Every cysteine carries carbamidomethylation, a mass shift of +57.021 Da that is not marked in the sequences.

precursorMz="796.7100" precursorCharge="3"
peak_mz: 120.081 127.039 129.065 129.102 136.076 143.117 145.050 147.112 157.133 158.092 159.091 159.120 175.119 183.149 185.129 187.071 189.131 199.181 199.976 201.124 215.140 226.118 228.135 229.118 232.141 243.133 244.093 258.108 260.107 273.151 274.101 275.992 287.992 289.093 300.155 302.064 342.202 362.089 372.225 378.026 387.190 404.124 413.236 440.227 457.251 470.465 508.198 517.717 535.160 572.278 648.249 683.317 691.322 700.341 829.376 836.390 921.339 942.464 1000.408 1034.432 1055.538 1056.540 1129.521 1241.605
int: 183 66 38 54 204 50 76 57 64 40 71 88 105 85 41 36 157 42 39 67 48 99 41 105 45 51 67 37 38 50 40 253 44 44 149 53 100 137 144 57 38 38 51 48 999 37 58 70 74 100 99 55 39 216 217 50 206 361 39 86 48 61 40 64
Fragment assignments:
m/z 175.119: y1 +R
m/z 232.141: y2 +G
m/z 457.251: y4 +PQ
m/z 572.278: y5 +D
m/z 700.341: y6 +Q
m/z 829.376: y7 +E
m/z 942.464: y8 +L
m/z 1055.538: y9 +I
m/z 1241.605: y11 +DA
m/z 535.160: b4
m/z 648.249: b5 +I
m/z 921.339: b8 +SDA
m/z 1034.432: b9 +I
m/z 158.092: y1-NH3
m/z 440.227: y4-NH3
m/z 683.317: y6-NH3
m/z 1129.521: b10-H2O
m/z 157.133: internal AI-CO
m/z 185.129: internal AI
m/z 187.071: internal DA
m/z 201.124: internal IS
m/z 215.140: internal LE-CO
m/z 226.118: internal PQ
m/z 229.118: internal LD
m/z 243.133: internal LE
m/z 244.093: internal DQ
m/z 258.108: internal EQ
m/z 274.101: internal SDA
m/z 300.155: internal DAI
m/z 342.202: internal ILD
m/z 387.190: internal ISDA
m/z 404.124: internal CDQ
m/z 1056.540: y9 iso1
Top hit: MCDQISDAILDAILEQDPQGR
Confidence: almost certain
Modified residues: only the fixed ones | Chemical formula: C98H162N28O37S2 | Error: -0.6 ppm | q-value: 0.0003 | Order taken from the database: M1-Q4, S6-A8, D11-A12, P18-Q19

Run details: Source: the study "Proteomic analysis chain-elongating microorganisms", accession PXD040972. Sample details: organism: Clostridium kluyveri-dominated enrichment culture; material: cell pellet; medium: mineral medium. Proteins were proteolysed with trypsin. How were the spectra acquired? On Q Exactive, using HCD.